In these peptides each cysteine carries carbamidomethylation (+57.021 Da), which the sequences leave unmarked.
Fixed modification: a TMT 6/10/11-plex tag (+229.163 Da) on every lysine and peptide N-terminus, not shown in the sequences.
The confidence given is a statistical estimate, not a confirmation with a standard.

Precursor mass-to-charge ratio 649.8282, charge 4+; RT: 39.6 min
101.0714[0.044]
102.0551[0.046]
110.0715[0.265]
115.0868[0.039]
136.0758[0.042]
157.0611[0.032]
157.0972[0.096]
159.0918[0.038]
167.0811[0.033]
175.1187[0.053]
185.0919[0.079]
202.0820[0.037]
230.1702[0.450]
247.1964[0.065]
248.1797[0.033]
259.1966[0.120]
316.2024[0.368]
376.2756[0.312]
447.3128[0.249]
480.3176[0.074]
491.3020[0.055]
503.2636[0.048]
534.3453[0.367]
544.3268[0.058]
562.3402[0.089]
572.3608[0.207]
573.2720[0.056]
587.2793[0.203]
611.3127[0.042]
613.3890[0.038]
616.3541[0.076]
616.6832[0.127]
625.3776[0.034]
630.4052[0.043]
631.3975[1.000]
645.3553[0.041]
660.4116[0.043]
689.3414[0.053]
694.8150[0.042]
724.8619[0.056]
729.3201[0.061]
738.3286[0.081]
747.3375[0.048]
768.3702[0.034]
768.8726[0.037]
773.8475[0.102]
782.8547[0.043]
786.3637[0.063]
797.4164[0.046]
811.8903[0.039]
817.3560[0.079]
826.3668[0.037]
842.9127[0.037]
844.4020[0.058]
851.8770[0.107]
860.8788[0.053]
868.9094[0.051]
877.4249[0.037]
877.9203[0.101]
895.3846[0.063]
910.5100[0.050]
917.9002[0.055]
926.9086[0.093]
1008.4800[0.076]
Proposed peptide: CQS(+79.97)PILHSSSSASSNIPSAK
Chance of being right: 0.99
Mods: phosphorylation on S3
Molecular formula: C100[13C]8H181N28[15N]2O39PS
Calculated monoisotopic mass: 2595.2770 Da
Mass error: +2.6 ppm
Cleavages seen: 10 of 19
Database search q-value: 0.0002
Protein: Interferon-activable protein 204 (Ifi204, P0DOV2)
Protein's organism: Mus musculus
Fragment annotation: 101.0714 Imm-Q | 110.0715 Imm-H | 157.0972 internal PS-CO | 167.0811 internal PS-H2O | 185.0919 internal PS | 202.0820 internal SN | 230.1702 intact tag | 316.2024 y4²⁺ | 376.2756 y1 | 447.3128 y2 | 534.3453 y3 | 573.2720 b7²⁺ | 587.2793 b3-H3PO4 | 611.3127 b9-H3PO4²⁺ | 613.3890 y4-H2O | 631.3975 y4 | 694.8150 b10-H2O²⁺ | 738.3286 b11-H2O²⁺ | 747.3375 b11²⁺ | 773.8475 b12-H2O²⁺ | 782.8547 b12²⁺ | 797.4164 b5-H3PO4 | 826.3668 b13²⁺ | 860.8788 b14-H2O²⁺ | 877.9203 b15-H3PO4²⁺ | 910.5100 b6-H3PO4 | 917.9002 b15-H2O²⁺ | 926.9086 b15²⁺ | 1008.4800 b6

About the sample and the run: Material from Mus musculus was analysed. Sample details: material: liver; extract: phosphopeptides (IMAC enrichment). Protease for the digest: trypsin. Spectra from Q Exactive Plus, fragmentation method HCD.